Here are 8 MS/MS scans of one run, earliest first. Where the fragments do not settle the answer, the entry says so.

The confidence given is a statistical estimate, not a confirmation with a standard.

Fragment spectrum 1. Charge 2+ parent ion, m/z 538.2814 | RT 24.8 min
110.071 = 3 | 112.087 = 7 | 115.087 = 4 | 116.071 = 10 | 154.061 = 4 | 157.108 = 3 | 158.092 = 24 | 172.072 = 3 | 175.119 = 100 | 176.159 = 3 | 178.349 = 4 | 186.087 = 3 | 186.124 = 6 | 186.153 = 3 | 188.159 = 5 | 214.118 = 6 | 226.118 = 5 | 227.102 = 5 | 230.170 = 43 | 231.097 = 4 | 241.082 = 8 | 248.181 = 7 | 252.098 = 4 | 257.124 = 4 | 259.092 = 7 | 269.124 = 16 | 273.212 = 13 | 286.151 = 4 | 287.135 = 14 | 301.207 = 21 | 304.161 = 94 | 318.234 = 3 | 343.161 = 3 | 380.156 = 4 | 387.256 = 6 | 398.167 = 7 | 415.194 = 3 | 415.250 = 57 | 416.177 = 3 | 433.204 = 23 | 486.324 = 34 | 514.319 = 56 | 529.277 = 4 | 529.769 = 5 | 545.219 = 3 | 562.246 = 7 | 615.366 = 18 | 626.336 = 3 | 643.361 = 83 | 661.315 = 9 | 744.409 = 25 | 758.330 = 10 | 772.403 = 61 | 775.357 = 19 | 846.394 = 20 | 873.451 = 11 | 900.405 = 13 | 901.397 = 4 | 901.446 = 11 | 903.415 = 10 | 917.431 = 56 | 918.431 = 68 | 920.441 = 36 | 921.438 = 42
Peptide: [+229.1629]-ANVEEER, probability 99%
Formula: C41[13C]4H75N12[15N]O17
Explained peaks:
175.119  y1
304.161  y2
643.361  b4
772.403  b5
415.250  b2
514.319  b3
230.170  cleaved tag
486.324  a3
744.409  a5
158.092  y1-NH3
433.204  y3
301.207  b1
775.357  y6
615.366  a4
287.135  y2-NH3
273.212  a1
901.446  b6
873.451  a6
758.330  y6-NH3
661.315  y5
241.082  int(EE-H2O)
112.087  Imm-R-NH3
562.246  y4
259.092  int(EE)
387.256  a2
214.118  int(NV)
186.124  int(NV-CO)
529.769  parent-NH3^2+
286.151  y2-H2O
529.277  parent-H2O^2+
231.097  int(EE-CO)
416.177  y3-NH3
343.161  int(NVE)
545.219  y4-NH3
415.194  y3-H2O
626.336  b4-NH3
157.108  y1-H2O

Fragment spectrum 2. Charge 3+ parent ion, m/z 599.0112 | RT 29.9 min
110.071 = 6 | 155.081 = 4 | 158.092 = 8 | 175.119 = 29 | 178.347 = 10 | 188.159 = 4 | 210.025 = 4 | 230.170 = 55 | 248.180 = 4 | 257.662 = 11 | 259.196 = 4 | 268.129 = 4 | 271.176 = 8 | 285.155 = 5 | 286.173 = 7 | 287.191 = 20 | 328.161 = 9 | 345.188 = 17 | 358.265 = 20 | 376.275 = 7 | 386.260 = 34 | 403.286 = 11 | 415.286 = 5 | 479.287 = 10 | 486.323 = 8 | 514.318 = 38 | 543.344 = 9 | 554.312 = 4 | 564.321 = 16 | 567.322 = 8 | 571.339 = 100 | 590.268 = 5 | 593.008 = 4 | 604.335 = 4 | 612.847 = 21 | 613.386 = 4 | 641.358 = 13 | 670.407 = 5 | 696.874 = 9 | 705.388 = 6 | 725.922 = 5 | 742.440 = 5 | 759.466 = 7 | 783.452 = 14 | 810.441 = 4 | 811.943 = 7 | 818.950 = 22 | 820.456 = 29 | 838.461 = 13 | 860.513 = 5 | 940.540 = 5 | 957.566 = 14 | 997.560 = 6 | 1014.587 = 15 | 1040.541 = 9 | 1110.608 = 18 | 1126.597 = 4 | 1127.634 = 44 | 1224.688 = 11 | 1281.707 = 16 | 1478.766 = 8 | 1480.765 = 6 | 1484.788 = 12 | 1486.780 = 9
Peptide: [+229.1629]-GVQGPP[+15.9949]GPTGK[+229.1629]P[+15.9949]GR, probability 75%
Explained peaks:
571.339  b4
230.170  cleaved tag
1127.634  y9
514.318  b3
386.260  b2
820.456  b7-H2O
175.119  y1
612.847  y10^2+
358.265  a2
287.191  b1
1110.608  y9-NH3
345.188  y3
564.321  y9^2+
1281.707  y11
1014.587  y8
957.566  y7
783.452  int(P[+15.9949]GPTGK[+229.1629])
641.358  y11^2+
838.461  b7
1224.688  y10
479.287  y7^2+
328.161  y3-NH3
696.874  y12-NH3^2+
543.344  a4
486.323  a3
158.092  y1-NH3
759.466  y5
997.560  y8-NH3
705.388  y12^2+
725.922  b11^2+
742.440  y5-NH3
940.540  y7-NH3
860.513  y6
285.155  int(VQG)
415.286  int(GK[+229.1629])
268.129  int(GPP[+15.9949])
259.196  a1
155.081  int(GP)
604.335  y10-NH3^2+
613.386  int(PTGK[+229.1629])
593.008  parent-H2O^3+
554.312  b4-NH3

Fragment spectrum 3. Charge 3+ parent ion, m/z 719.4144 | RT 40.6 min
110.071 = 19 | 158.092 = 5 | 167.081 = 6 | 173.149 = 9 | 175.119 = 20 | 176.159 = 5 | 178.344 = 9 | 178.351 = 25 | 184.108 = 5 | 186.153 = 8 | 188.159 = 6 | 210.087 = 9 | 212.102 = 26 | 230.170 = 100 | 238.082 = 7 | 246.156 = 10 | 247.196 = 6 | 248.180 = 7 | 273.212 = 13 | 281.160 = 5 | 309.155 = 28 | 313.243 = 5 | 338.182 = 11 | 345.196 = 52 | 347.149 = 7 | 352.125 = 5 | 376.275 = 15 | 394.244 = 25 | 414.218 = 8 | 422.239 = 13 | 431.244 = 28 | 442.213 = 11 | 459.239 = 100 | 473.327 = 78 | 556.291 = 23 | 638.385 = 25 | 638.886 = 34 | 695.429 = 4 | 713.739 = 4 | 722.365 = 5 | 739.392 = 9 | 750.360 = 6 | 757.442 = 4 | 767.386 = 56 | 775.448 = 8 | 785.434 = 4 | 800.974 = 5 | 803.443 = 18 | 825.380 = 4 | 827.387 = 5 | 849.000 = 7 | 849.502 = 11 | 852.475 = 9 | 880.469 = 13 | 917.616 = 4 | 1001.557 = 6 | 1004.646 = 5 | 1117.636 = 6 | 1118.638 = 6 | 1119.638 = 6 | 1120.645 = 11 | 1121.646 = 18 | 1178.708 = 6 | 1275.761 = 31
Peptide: [+229.1629]-DNPPNIPSSSSK[+229.1629]PK[+229.1629] isolated at M+1, probability 99%
Formula: C86[13C]12H162N21[15N]3O29
Explained peaks:
230.170  cleaved tag
459.239  b2
473.327  y2
767.386  b5
345.196  b1
638.886  y8^2+ 13C
1275.761  y8
309.155  int(NPP)
431.244  a2
212.102  int(NP)
638.385  y8^2+
556.291  b3
803.443  int(PSSSSK[+229.1629])
376.275  y1
422.239  int(PPNI)
880.469  b6
442.213  b2-NH3
849.502  y12^2+ 13C
739.392  a5
852.475  a6
849.000  y12^2+
1178.708  y7
750.360  b5-NH3
184.108  int(NP-CO)
1004.646  y5
917.616  y4

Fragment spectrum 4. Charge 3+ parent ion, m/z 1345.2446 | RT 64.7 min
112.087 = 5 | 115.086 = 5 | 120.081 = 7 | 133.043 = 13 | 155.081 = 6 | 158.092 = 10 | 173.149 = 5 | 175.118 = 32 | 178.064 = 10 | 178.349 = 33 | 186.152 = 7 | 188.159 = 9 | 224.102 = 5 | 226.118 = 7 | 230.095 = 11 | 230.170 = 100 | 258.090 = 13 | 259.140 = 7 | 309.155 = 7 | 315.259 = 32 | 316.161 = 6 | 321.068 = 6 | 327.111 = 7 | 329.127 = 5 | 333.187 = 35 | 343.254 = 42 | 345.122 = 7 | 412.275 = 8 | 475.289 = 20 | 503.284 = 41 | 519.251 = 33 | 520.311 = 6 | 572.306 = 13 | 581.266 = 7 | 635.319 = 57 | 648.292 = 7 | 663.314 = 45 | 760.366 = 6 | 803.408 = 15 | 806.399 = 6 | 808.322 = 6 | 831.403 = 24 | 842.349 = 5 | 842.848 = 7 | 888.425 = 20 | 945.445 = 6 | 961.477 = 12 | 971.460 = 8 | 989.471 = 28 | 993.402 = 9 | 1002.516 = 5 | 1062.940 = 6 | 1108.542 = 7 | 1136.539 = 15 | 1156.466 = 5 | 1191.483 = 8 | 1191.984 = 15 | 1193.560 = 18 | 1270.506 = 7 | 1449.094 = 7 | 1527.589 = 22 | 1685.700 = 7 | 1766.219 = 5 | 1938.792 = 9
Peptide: [+229.1629]-LC[+57.0215]C[+57.0215]PAGTFGPSC[+57.0215]LPC[+57.0215]PGGTERPC[+57.0215]GGYGQC[+57.0215]EGEGTR isolated at M+2, probability 99%
Formula: C161[13C]4H256N49[15N]O56S6
Explained peaks:
230.170  cleaved tag
635.319  a3
663.314  b3
343.254  b1
503.284  b2
333.187  y3
519.251  y5
315.259  a1
175.118  y1
989.471  b7
831.403  b5
1527.589  y14
888.425  b6
475.289  a2
1193.560  b9
1191.984  y22^2+ 13C
1136.539  b8
803.408  a5
258.090  int(C[+57.0215]P)
133.043  Imm-C(cam)
961.477  a7
230.095  int(C[+57.0215]P-CO)
158.092  y1-NH3
993.402  y9
971.460  b7-H2O
1191.483  y22^2+
345.122  int(PSC[+57.0215])
648.292  y6
1270.506  y12
327.111  int(PSC[+57.0215]-H2O)
842.848  y15^2+ 13C
120.081  Imm-F
1108.542  a8
259.140  y2-NH3
226.118  int(PAG)
808.322  y7
155.081  int(GP)
321.068  int(C[+57.0215]C[+57.0215])
316.161  y3-NH3
1062.940  y20^2+
760.366  b4
842.349  y15^2+
112.087  Imm-R-NH3
1156.466  y10
329.127  int(C[+57.0215]PA)

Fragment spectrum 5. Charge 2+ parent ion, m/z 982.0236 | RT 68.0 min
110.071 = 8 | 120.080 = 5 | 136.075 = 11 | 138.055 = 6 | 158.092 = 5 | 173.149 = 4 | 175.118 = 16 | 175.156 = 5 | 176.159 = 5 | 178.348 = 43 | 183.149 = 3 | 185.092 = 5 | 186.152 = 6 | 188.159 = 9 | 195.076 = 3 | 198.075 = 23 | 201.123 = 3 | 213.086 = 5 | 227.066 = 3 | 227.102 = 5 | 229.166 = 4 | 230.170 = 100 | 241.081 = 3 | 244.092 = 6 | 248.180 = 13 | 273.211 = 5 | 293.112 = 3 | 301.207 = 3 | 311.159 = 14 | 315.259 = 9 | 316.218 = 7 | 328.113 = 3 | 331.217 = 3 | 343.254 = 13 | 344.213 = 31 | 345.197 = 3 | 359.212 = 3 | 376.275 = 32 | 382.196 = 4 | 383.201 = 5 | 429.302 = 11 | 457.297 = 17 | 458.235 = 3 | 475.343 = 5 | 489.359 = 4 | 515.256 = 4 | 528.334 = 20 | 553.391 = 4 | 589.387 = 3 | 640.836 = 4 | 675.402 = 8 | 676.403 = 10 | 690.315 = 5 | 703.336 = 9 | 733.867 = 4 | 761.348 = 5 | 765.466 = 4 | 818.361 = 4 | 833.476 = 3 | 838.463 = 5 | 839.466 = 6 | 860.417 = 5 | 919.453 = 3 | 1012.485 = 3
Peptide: [+229.1629]-NIAFYYENENVK[+229.1629] isolated at M+1, probability 99%
Formula: C85[13C]8H138N18[15N]2O26
Explained peaks:
230.170  cleaved tag
376.275  y1
344.213  b1
528.334  b3
457.297  b2
429.302  a2
136.075  Imm-Y
676.403  b4 13C
675.402  b4
316.218  a1
839.466  b5 13C
475.343  y2
120.080  Imm-F
838.463  b5
589.387  y3

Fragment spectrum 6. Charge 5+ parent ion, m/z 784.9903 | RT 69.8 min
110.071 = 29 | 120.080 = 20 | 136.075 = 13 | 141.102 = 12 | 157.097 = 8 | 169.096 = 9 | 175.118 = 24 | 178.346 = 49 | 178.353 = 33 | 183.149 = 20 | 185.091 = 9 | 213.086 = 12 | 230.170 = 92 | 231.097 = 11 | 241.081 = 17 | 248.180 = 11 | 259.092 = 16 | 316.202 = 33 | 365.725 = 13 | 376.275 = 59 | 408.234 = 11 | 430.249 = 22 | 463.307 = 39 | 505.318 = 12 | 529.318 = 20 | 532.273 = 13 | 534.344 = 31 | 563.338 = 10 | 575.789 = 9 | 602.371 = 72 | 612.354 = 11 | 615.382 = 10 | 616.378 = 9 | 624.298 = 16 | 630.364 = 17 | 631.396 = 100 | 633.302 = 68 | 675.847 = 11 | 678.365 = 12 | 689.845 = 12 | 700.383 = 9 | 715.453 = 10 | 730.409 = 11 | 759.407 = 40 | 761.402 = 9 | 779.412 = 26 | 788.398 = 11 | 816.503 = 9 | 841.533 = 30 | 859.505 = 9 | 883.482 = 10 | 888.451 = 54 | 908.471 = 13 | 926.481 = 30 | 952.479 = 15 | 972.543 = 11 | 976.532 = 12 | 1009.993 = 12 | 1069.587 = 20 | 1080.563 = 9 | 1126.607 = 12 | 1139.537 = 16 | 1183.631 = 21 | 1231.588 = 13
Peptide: [+229.1629]-AEVTEEVEDGK[+229.1629]EEDEEEETENSLPIPASK[+229.1629] isolated at M+1, probability 85%
Formula: C157[13C]12H270N35[15N]3O67
Explained peaks:
631.396  y4
230.170  cleaved tag
602.371  a4
376.275  y1
888.451  b6
759.407  b5
463.307  y2
316.202  y4^2+
534.344  y3
841.533  y6
430.249  b2
529.318  b3
630.364  b4
952.479  b13^2+
1231.588  b9
1009.993  b14^2+
612.354  b4-H2O

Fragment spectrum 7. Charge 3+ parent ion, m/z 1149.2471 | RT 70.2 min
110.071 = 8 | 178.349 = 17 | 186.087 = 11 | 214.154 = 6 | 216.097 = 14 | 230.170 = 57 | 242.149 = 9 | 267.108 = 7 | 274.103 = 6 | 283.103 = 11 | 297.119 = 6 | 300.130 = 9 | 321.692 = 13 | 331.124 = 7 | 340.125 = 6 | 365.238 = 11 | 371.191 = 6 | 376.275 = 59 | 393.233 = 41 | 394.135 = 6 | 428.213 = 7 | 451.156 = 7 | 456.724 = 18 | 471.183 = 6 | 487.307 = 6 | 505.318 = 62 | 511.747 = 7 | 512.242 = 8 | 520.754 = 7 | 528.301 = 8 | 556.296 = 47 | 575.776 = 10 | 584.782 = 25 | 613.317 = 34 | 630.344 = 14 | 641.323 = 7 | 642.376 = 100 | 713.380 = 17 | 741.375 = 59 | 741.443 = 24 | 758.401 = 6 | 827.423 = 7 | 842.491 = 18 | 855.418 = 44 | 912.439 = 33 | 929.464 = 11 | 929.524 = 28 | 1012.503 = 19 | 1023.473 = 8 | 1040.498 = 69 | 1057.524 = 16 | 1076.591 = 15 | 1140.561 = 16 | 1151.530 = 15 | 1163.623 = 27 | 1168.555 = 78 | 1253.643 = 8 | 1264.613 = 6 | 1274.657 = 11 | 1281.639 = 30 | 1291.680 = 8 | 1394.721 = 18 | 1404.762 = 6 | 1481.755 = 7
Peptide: [+229.1629]-YYGQNGQQILSASQDGTLQSFSTVHEK[+229.1629] isolated at M+1, probability 75% / [+229.1629]-YYGQNGQQILSASQ[+0.9840]DGTLQSFSTVHEK[+229.1629], probability 25%
Explained peaks (first sequence):
642.376  y3
1168.555  b8
1040.498  b7
505.318  y2
741.375  b4
376.275  y1
230.170  cleaved tag
556.296  b2
855.418  b5
393.233  b1
613.317  b3
912.439  b6
1281.639  b9
929.524  y6
1163.623  y8
741.443  y4
1012.503  a7
1394.721  b10
842.491  y5
713.380  a4
1140.561  a8
1076.591  y7
1151.530  b8-NH3
216.097  int(SQ)
321.692  y3^2+
1274.657  y9-NH3
186.087  int(GQ)
365.238  a1
300.130  int(GQN)
242.149  int(QI)
110.071  Imm-H
528.301  a2
1253.643  a9
1291.680  y9
1023.473  b7-NH3
827.423  a5
331.124  int(SQD)
1481.755  b11
267.108  int(HE)
1264.613  b9-NH3
274.103  int(DGT)
1404.762  y10
487.307  y2-H2O
214.154  int(QI-CO)

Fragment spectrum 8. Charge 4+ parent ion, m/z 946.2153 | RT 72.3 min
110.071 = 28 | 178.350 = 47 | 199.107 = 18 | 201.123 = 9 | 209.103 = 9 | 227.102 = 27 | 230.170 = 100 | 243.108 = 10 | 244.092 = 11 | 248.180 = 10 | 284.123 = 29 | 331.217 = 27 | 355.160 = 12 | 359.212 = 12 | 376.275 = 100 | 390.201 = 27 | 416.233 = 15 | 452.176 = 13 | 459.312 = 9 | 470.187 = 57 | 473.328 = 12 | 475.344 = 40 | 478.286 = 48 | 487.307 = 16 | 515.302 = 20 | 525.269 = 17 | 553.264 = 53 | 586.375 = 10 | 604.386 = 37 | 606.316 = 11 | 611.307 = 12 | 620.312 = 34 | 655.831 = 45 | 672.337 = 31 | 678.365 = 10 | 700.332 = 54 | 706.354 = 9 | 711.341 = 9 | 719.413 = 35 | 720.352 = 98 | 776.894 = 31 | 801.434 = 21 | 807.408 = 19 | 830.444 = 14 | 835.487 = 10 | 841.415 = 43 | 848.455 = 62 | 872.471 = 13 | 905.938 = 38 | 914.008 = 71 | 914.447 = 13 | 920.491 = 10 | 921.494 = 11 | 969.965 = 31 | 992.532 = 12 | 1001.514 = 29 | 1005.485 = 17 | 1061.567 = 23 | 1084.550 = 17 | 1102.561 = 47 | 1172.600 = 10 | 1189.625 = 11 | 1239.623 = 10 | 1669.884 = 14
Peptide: [+229.1629]-TFPPEAETHAELEEQAPEGADIQNVEDEVK[+229.1629] isolated at M+1, probability 99%
Formula: C158[13C]8H256N38[15N]2O60
Explained peaks:
230.170  cleaved tag
376.275  y1
720.352  b11^2+
848.455  y5
470.187  int(PEGAD)
478.286  b2
1102.561  b8
655.831  b10^2+
841.415  b13^2+
475.344  y2
905.938  b14^2+
604.386  y3
719.413  y4
620.312  b9^2+
969.965  b15^2+
776.894  b12^2+
284.123  int(PEG)
1001.514  b7
110.071  Imm-H
227.102  int(PE)
331.217  b1
1061.567  y7
801.434  b5
199.107  int(PE-CO)
1005.485  b16^2+
1084.550  b8-H2O
830.444  y5-H2O
872.471  b6
355.160  int(APEG)
611.307  b9-H2O^2+
1189.625  y8
244.092  int(GAD)
1172.600  y8-NH3
586.375  y3-H2O
243.108  int(QN)
1239.623  b9
711.341  b11-H2O^2+
209.103  int(HA)

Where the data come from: Species listed for the study: Homo sapiens and Mus musculus. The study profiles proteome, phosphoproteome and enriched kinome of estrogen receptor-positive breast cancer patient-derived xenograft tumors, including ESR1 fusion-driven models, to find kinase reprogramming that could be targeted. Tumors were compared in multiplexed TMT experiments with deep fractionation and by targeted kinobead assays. Recorded for this sample: material: patient-derived xenograft tumor; clinical group: ER-positive breast cancer; fraction: 04. Enzyme used for proteolysis: trypsin. Mass spectrometer: LTQ Orbitrap. Fragmentation method: HCD.